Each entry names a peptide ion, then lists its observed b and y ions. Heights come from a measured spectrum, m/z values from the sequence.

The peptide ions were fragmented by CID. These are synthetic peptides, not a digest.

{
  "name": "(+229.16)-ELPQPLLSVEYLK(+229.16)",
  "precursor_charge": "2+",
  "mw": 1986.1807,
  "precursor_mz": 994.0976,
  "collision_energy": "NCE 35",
  "moz": [359.213,376.276,472.297,489.360,569.350,645.897,652.423,697.408,709.926,758.453,781.466,794.461,814.995,880.534,907.545,967.566,1020.629,1080.650,1107.661,1193.734,1206.729,1290.787,1335.772,1418.846,1498.835,1515.898,1611.920,1628.982],
  "i": [31,20,54,12,5,5,19,38,1,6,19,2,14,12,17,36,19,18,8,4,4,59,12,4,9,100,16,14],
  "label": ["b1","y1","b2","y2","b3","y9^2+","y3","b4","y10^2+","y11^2+","y4","b5","y12^2+","y5","b6","y6","b7","y7","b8","y8","b9","y9","b10","y10","b11","y11","b12","y12"]
}

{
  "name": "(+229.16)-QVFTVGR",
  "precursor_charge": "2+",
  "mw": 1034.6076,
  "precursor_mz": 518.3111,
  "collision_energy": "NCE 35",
  "moz": [175.119,232.140,331.209,358.229,432.257,457.297,579.325,604.366,678.393,705.413,804.482,861.503],
  "i": [29,6,14,87,16,63,59,51,100,88,56,62],
  "label": ["y1","y2","y3","b1","y4","b2","y5","b3","y6","b4","b5","b6"]
}

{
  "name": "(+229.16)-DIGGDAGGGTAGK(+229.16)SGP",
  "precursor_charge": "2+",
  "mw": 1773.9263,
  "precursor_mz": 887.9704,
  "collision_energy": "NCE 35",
  "moz": [345.197,458.281,515.303,572.324,617.382,674.403,687.351,745.441,758.388,801.928,815.410,830.439,846.488,872.431,903.510,929.453,960.531,1017.553,1030.500,1088.590,1101.537,1158.559,1203.617,1260.638,1317.660,1430.744,1602.849],
  "i": [19,10,5,5,4,14,100,9,53,33,9,47,4,5,7,4,8,17,6,83,7,3,5,5,17,12,1],
  "label": ["b1","b2","b3","b4","y4","y5","b5","y6","b6","b14^2+","b7","b15^2+","y7","b8","y8","b9","y9","y10","b10","y11","b11","b12","y12","y13","y14","y15","b14"]
}

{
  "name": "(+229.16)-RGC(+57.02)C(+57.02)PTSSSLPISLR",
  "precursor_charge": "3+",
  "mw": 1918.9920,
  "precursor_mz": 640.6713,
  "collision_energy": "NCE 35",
  "moz": [288.203,293.190,302.165,349.732,375.235,382.181,386.271,393.248,430.707,443.293,480.280,481.231,488.319,524.747,530.803,568.263,579.330,585.372,603.323,611.779,659.345,668.321,698.456,716.847,763.354,767.871,773.389,785.488,816.905,860.407,872.520,873.447,959.552,961.455,1048.487,1060.600,1135.519,1157.652,1222.551,1317.683,1335.635],
  "i": [4,7,4,1,7,12,2,2,7,3,2,23,7,21,2,26,5,100,26,42,22,34,17,13,2,2,26,22,23,2,26,23,26,5,2,5,1,9,3,1,6],
  "label": ["y2","y5^2+","b3^2+","y6^2+","y3","b4^2+","b1","y7^2+","b5^2+","b2","y9^2+","b6^2+","y4","b7^2+","y10^2+","b8^2+","y11^2+","y5","b3","b9^2+","y12^2+","b10^2+","y6","b11^2+","b4","y14^2+","b12^2+","y7","b13^2+","b5","y8","b14^2+","y9","b6","b7","y10","b8","y11","b9","y12","b10"]
}

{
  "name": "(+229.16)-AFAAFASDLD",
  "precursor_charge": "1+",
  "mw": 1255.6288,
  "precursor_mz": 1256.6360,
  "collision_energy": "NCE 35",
  "moz": [448.276,449.188,519.313,520.225,590.350,737.418,738.330,808.456,809.368,895.488,956.436,1010.514,1123.599],
  "i": [20,14,45,33,64,55,91,38,100,17,2,81,18],
  "label": ["b2","y4","b3","y5","b4","b5","y7","b6","y8","b7","y9","b8","b9"]
}

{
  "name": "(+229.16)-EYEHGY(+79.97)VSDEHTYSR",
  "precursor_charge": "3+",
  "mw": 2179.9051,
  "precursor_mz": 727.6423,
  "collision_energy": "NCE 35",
  "moz": [262.151,332.164,359.213,394.692,396.685,423.203,425.214,454.199,497.715,522.276,526.262,544.718,547.249,594.252,637.768,651.319,663.321,668.764,695.282,697.275,759.803,765.804,788.378,792.363,828.332,830.325,845.399,878.856,907.390,911.857,960.388,994.422,1003.904,1088.429,1093.491,1187.497,1336.521,1389.556,1393.542,1518.599],
  "i": [3,2,7,10,1,21,7,3,5,4,12,57,4,15,4,22,27,7,100,51,5,5,24,18,8,2,3,2,10,2,4,26,7,3,10,1,2,2,2,1],
  "label": ["y2","y5^2+","b1","b4^2+","y6^2+","b5^2+","y3","y7^2+","y8^2+","b2","y4","b6^2+","y9^2+","b7^2+","b8^2+","b3","y5","y10^2+","b9^2+","y11^2+","b10^2+","y12^2+","b4","y6","b11^2+","y13^2+","b5","b12^2+","y7","y14^2+","b13^2+","y8","b14^2+","b6","y9","b7","y10","b9","y11","b10"]
}

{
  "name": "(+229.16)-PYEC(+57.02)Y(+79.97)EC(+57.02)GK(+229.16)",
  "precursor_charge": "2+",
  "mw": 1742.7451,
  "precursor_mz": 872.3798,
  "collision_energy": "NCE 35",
  "moz": [327.223,361.689,376.276,433.297,483.204,490.286,593.328,619.329,627.740,709.272,722.370,779.360,965.400,1022.389,1125.431,1151.432,1311.462,1368.484,1417.537],
  "i": [2,5,33,29,1,47,70,100,3,6,16,37,17,15,44,51,20,26,23],
  "label": ["b1","y4^2+","y1","y2","y5^2+","b2","y3","b3","y7^2+","y8^2+","y4","b4","y5","b5","y6","b6","b7","b8","y8"]
}

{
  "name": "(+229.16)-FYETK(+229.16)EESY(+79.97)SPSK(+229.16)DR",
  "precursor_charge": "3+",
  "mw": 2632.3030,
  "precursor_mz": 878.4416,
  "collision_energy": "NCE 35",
  "moz": [290.146,367.722,377.239,416.248,459.764,540.302,564.329,581.279,624.795,628.850,647.404,669.345,689.316,693.371,734.436,736.887,753.837,770.392,831.489,858.402,901.918,918.521,932.466,950.445,982.990,993.961,1047.511,1127.650,1129.043,1161.550,1172.589,1230.103,1248.582,1256.693,1377.625,1385.735,1472.767,1506.667],
  "i": [2,1,8,8,5,9,10,1,13,25,6,20,4,34,5,9,8,7,100,34,7,7,4,7,17,2,4,6,13,4,11,71,7,10,2,10,1,2],
  "label": ["y2","y4^2+","b1","y5^2+","y6^2+","b2","b5^2+","y7^2+","y8^2+","b6^2+","y3","b3","y9^2+","b7^2+","y4","b8^2+","y10^2+","b4","y5","b9^2+","b10^2+","y6","y11^2+","b11^2+","y12^2+","b12^2+","y13^2+","b5","y14^2+","y7","b13^2+","b14^2+","y8","b6","y9","b7","b8","y10"]
}